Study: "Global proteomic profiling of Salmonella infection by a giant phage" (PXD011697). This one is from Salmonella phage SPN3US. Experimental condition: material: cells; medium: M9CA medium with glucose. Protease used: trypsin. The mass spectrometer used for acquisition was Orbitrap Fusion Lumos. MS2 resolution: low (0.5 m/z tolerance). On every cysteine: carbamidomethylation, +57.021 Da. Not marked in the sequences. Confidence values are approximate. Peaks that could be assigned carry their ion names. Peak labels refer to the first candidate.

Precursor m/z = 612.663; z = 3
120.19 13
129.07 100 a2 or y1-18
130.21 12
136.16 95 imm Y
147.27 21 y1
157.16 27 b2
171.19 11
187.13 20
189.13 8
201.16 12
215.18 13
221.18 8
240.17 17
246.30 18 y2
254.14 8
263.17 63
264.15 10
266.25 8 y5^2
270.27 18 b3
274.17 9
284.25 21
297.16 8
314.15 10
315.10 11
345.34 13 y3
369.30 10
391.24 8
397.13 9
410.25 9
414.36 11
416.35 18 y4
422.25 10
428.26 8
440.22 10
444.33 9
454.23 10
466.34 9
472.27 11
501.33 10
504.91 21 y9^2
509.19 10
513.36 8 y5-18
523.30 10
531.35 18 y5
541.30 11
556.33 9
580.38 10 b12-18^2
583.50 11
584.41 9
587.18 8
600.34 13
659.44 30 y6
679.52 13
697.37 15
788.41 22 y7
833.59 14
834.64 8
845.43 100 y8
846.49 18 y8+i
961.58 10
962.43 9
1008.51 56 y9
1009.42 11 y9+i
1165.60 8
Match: GVLSTIGSIYGEQDAVVK - 99%
Theoretical neutral mass: 1834.9676 Da | Share of listed intensity explained: 53% | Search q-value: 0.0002 | Observed mass: 1834.967 Da | Stretches of unproven order: G1-V2, S4-I9